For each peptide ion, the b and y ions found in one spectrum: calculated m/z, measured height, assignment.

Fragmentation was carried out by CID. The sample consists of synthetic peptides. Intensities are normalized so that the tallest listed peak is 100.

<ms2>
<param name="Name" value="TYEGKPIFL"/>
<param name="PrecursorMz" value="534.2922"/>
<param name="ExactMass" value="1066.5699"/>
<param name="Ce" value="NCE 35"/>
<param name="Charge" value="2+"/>
<productMz>265.12 279.17 394.16 395.21 451.18 468.74 483.77 489.31 579.28 617.40 674.42 789.41 803.47 936.48</productMz>
<y>38 12 12 2 2 22 6 9 5 2 35 17 100 15</y>
<ann>"b2" "y2" "b3" "b7++" "b4" "b8++" "y8++" "y4" "b5" "y5" "y6" "b7" "y7" "b8"</ann>
</ms2>

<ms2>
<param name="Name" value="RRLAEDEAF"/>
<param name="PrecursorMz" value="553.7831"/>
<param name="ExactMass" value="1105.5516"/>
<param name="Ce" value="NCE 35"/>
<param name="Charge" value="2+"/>
<productMz>166.09 249.17 313.69 371.20 435.73 471.24 497.33 741.40</productMz>
<y>1 1 10 100 21 11 1 1</y>
<ann>"y1" "b4++" "b5++" "b6++" "b7++" "b8++" "b4" "b6"</ann>
</ms2>

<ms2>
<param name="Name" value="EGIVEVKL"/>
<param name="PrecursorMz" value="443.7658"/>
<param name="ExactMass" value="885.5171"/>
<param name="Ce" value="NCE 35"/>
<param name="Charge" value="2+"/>
<productMz>132.10 187.07 260.20 294.19 300.16 350.73 359.27 378.22 379.24 399.22 488.31 528.27 587.38 627.33 700.46 755.43</productMz>
<y>9 4 88 4 9 5 49 11 4 6 100 3 30 8 2 11</y>
<ann>"y1" "b2" "y2" "y5++" "b3" "y6++" "y3" "b7++" "y7++" "b4" "y4" "b5" "y5" "b6" "y6" "b7"</ann>
</ms2>